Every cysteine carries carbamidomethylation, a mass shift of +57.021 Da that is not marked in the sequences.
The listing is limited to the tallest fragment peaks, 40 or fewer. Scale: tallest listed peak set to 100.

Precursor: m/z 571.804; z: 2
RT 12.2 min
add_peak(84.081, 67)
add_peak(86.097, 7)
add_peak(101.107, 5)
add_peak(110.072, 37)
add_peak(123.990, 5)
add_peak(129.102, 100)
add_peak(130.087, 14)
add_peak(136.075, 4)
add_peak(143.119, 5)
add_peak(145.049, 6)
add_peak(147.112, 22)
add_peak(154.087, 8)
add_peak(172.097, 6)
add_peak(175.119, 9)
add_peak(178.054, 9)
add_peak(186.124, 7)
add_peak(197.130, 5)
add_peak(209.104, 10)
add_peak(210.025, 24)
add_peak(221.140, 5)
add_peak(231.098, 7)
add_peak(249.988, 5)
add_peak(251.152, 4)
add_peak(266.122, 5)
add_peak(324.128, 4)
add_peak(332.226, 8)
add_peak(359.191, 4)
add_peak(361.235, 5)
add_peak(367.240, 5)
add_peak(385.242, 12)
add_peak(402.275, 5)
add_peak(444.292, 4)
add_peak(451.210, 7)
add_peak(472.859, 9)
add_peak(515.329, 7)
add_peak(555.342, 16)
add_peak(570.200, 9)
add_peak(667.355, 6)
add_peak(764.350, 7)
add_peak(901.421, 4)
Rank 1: KIHADMDGKK
Match probability: 90%
Mods: none
Theoretical neutral mass: 1141.5914 Da
Share of listed intensity explained: 59%
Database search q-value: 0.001
Protein's organism: Mus musculus
Neutral mass: 1141.593 Da
Order not shown by the fragments: K1-I2, A4-D7, G8-K9
What each peak is: y1 (147.112) | y3 (332.226) | y7 (764.350) | y8 (901.421) | y8^2+ (451.210) | y1-H2O (129.102) | y1-NH3 (130.087) | b3-H2O (361.235) | a1 (101.107) | internal HAD (324.128) | imm(K-NH3) (84.081) | imm(L/I) (86.097) | imm(H) (110.072)

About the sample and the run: The sample was prepared from Mus musculus. Sample conditions: material: cerebral cortex; genotype: 14-3-3θ S232A knock-in; sex: female; time: 3 months of age; extract: anti-14-3-3θ immunoprecipitation. Protein digestion was performed with trypsin. Spectra were acquired by HCD fragmentation; the instrument was LTQ Orbitrap Velos.